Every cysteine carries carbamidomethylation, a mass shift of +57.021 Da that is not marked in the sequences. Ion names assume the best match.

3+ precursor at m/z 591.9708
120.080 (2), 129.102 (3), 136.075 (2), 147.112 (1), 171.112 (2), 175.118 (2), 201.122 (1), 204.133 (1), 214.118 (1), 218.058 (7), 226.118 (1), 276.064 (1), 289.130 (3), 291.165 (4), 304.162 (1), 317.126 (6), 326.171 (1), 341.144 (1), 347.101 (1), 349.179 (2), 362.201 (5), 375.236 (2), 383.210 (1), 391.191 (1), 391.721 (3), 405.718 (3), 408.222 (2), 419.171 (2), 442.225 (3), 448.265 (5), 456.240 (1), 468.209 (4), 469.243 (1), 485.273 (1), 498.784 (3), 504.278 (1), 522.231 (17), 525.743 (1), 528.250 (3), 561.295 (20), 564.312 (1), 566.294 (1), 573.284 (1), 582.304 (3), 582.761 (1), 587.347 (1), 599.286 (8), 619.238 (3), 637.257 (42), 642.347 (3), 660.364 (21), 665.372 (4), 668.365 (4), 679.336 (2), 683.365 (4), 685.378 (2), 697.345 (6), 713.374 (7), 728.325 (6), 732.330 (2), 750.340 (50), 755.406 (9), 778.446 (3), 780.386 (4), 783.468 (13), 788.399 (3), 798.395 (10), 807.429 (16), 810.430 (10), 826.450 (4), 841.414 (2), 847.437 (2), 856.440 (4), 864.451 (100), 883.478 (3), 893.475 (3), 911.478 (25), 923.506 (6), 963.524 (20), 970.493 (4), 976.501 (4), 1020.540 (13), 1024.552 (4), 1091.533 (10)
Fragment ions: y7 750.340, y6 637.257, b9 911.478, y5 522.231, y10 1091.533, b8 798.395, y4 362.201, b7 683.365, y3 291.165, b8-H2O 780.386, b10 1024.552, y9 976.501, y15++ 788.399, b9-H2O 893.475, y1-H2O 129.102, a9 883.478, a2 171.112, y7-H2O 732.330, b9++ 456.240, b8-NH3++ 391.191, y1 147.112, internal PAG 226.118, y2 204.133, internal N(deam)CA 347.101, internal PAGD 341.144
Ranking:
* TPAGDKLDLILN(deam)CASGK, high
Modifications: deamidation on N12 | Chemical formula: C75H128N20O27S | Precursor error: -4.1 ppm | Cleavages seen: 11 of 16 | Observed mass: 1772.891 Da

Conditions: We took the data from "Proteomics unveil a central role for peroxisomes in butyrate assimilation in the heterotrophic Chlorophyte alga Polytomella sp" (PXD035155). The sample analysed here came from Polytomella sp. SAG 198.80. Recorded for this sample: strain: SAG 198.80; material: cells; medium: HAP medium with acetate (1 gC/L); time: exponential growth phase. The digesting enzyme was trypsin. Mass spectrometer: Q Exactive HF.